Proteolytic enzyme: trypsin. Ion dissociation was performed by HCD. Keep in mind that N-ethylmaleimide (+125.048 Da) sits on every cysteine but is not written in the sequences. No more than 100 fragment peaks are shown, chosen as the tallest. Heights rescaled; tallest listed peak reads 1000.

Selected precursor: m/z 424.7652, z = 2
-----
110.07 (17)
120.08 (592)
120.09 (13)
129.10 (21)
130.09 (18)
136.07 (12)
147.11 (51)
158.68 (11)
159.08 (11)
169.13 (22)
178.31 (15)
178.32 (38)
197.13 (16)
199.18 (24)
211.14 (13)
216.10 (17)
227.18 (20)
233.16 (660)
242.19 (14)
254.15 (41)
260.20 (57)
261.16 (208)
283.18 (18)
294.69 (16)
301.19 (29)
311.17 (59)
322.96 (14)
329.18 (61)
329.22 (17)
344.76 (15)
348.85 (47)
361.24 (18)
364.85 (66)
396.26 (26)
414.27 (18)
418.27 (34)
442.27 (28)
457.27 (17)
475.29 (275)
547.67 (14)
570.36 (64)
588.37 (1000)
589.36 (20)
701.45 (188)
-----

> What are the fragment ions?
| m/z | ion |
|---|---|
| 147.11 | y1 |
| 260.20 | y2 |
| 361.24 | y3 |
| 418.27 | y4 |
| 475.29 | y5 |
| 588.37 | y6 |
| 294.69 | y6++ |
| 701.45 | y7 |
| 261.16 | b2 |
| 129.10 | y1-H2O |
| 130.09 | y1-NH3 |
| 242.19 | y2-H2O |
| 457.27 | y5-H2O |
| 570.36 | y6-H2O |
| 233.16 | a2 |
| 159.08 | internal GT |
| 199.18 | internal LL-CO |
| 216.10 | internal GGT |
| 227.18 | internal LL |
| 329.18 | internal LGGT |
| 120.08 | imm(F) |

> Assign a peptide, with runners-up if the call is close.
{"FLLGGTLK": "99%"}

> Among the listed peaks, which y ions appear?
y1, y2, y3, y4, y5, y6 and y7.